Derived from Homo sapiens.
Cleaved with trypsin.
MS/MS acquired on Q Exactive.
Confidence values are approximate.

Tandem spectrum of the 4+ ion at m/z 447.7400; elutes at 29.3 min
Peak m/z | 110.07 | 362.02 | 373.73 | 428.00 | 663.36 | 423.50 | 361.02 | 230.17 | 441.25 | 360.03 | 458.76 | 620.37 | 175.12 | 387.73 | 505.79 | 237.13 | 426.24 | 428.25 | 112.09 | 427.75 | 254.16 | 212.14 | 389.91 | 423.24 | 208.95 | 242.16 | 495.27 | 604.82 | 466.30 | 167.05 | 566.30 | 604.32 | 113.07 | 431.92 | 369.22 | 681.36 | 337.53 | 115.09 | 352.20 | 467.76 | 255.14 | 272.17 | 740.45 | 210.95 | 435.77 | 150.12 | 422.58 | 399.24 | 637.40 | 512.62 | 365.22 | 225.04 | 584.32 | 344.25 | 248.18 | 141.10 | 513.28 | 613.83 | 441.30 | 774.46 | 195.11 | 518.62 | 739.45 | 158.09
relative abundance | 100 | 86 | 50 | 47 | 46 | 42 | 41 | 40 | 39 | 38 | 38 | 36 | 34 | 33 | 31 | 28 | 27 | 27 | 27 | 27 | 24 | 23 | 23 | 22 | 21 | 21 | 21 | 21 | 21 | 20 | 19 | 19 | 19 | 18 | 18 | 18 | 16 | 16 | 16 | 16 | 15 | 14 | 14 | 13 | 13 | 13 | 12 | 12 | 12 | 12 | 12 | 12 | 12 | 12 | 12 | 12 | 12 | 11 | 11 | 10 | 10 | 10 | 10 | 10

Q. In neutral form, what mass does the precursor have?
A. Computed: 1786.931 Da. Method: (m/z − 1.00728) × 4.

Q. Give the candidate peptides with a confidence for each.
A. {"[+229.1629]-PRPGHPRPAS[+79.9663]GPPR": "99%"}

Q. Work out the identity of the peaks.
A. H immonium at 110.07, R-NH3 immonium at 112.09, y1-NH3 at 158.09, y1 at 175.12, whole tag at 230.17, b2++ at 242.16, y2-H2O at 254.16, y2-NH3 at 255.14, y2 at 272.17, y3-NH3 at 352.20, y3 at 369.22, b5++ at 387.73, b9+++ at 399.24, prec-H3PO4++++ at 423.24, prec-H3PO4++++ isotope at 423.50, y4 at 426.24, b6-NH3++ at 427.75, b6-NH3++ isotope at 428.25, y9-H3PO4++ at 458.76, b2-NH3 at 466.30, y5-H3PO4 at 495.27, b7-NH3++ at 505.79, y6-H3PO4 at 566.30, y12-H3PO4++ at 604.32, y12-H3PO4++ isotope at 604.82, b4-NH3 at 620.37, b4 at 637.40, y7-H3PO4 at 663.36, b5 at 774.46

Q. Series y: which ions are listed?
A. y1, y2, y3 and y4.

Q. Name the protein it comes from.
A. Keratinocyte differentiation factor 1 (KDF1, Q8NAX2), residues 2 to 15.

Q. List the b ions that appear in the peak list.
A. b2, b4, b5 and b9.

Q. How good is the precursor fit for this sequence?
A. Compared with the calculated m/z (447.7400), the error amounts to +0.1 ppm.